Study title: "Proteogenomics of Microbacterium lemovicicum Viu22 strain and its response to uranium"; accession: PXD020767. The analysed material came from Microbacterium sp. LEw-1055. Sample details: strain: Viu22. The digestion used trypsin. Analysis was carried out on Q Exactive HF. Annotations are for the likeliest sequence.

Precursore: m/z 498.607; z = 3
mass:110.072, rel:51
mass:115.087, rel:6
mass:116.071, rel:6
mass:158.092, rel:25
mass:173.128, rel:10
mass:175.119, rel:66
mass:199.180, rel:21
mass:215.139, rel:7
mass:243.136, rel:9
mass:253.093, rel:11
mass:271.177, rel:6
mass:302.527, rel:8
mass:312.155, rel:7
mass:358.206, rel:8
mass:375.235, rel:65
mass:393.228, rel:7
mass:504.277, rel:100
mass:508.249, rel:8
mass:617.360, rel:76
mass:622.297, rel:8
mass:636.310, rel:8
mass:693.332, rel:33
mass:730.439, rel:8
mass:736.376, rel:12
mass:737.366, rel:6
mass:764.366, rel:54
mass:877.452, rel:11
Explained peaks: y1 +R at 175.119, y3 +SL at 375.235, y4 +E at 504.277, y5 +L at 617.360, y6 +L at 730.439, b4 at 393.228, b5 +D at 508.249, b7 +GA at 636.310, b8 +G at 693.332, b9 +A at 764.366, b10 +L at 877.452, y1-NH3 at 158.092, y2-NH3 at 271.177, y3-NH3 at 358.206, a2 at 115.087, a9 at 736.376, int LE-CO at 215.139, int LE at 243.136, int HD at 253.093, imm. H at 110.072
Peptide call: AALHDGAGALLESLR
Probability correct: 99%
Competing matches: none close
Modified residues: none; Molecular formula: C64H108N20O21; Calculated mass: 1492.7998 Da; Intensity explained: 90%; Bonds covered: 9 of 14; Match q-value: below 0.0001; Precursor neutral mass: 1492.799 Da; Order taken from the database: A1-H4, G6-A7, S13-L14